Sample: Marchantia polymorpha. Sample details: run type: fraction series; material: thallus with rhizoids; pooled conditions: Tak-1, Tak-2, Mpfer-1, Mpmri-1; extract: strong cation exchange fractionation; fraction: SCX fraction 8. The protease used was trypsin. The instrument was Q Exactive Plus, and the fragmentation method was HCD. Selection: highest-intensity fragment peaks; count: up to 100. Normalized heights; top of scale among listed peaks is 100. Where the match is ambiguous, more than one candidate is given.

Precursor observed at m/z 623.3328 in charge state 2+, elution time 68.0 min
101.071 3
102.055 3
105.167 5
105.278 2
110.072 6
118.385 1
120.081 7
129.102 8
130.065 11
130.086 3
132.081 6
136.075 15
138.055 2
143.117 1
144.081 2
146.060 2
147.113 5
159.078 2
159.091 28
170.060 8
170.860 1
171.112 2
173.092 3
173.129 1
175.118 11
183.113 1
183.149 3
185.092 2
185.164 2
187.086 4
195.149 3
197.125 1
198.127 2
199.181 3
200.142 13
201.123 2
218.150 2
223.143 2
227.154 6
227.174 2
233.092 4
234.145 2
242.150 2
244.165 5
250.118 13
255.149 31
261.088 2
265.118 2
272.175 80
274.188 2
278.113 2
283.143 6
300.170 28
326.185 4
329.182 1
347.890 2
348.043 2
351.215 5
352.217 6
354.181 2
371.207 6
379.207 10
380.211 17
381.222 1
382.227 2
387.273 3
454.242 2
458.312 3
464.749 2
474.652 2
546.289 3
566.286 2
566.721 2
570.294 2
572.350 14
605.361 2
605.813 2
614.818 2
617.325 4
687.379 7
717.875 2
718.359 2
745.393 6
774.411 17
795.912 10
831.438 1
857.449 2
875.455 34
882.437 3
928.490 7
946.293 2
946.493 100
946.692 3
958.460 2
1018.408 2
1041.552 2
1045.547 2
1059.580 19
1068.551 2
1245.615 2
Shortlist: {"WLATSDNALVR": "near certain"}
Chemical formula: C55H88N16O17
Precursor error: -0.2 ppm
Share of listed intensity explained: 53%
Bonds covered: 10 of 10
Residues whose order the peaks leave open: none
Identified fragments: 159.09 -> imm(W) | 173.09 -> int. AT | 175.12 -> y1 | 272.18 -> a2 | 274.19 -> y2 | 300.17 -> b2 | 371.21 -> b3 | 387.27 -> y3 | 454.24 -> b4-H2O | 458.31 -> y4 | 464.75 -> y9-H2O++ | 572.35 -> y5 | 614.82 -> precursor-NH3++ | 687.38 -> y6 | 774.41 -> y7 | 857.45 -> y8-H2O | 875.46 -> y8 | 928.49 -> y9-H2O | 946.49 -> y9 | 1041.55 -> y10-H2O | 1059.58 -> y10